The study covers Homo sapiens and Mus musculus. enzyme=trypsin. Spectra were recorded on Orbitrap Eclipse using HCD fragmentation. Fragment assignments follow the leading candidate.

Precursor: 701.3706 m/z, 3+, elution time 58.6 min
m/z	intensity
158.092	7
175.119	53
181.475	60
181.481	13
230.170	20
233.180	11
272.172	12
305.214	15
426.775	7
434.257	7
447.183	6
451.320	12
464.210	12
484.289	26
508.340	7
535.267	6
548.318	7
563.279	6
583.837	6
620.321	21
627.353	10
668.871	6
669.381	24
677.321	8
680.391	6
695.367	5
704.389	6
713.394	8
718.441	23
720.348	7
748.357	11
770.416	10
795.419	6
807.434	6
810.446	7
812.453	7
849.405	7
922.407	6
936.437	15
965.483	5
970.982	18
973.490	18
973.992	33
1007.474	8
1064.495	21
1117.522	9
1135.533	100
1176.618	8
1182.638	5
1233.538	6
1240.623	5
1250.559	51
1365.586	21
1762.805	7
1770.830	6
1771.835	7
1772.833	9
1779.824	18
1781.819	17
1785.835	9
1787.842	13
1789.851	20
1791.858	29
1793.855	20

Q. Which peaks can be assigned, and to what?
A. 1135.533 [y12+], 175.119 [y1+], 1250.559 [y13+], 484.289 [b3++], 1064.495 [y11+], 1365.586 [y14+], 305.214 [cleaved tag], 936.437 [y9+], 464.210 [y4+], 748.357 [y7+], 770.416 [b10++], 627.353 [b7++], 1117.522 [y12-H2O+], 713.394 [b9++], 677.321 [y6+], 1007.474 [y10+], 158.092 [y1-NH3+], 426.775 [b2++], 849.405 [y8+], 548.318 [b5++], 1233.538 [y13-NH3+], 583.837 [b6++], 563.279 [y5+], 447.183 [y4-NH3+], 668.871 [b8-H2O++], 704.389 [b9-H2O++], 695.367 [p-H2O+++]

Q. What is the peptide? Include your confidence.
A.
- [+304.2071]-K[+304.2071]DDAGASTANVSSDR (99%)
Another precursor seems to contribute: [+304.2071]-DDGQSDSQAVDGDGK[+304.2071] [z=3] - 451.320 [y1+], 508.340 [y2+], 535.267 [b2+], 680.391 [y4+], 720.348 [b4+], 795.419 [y5+], 922.407 [b6+]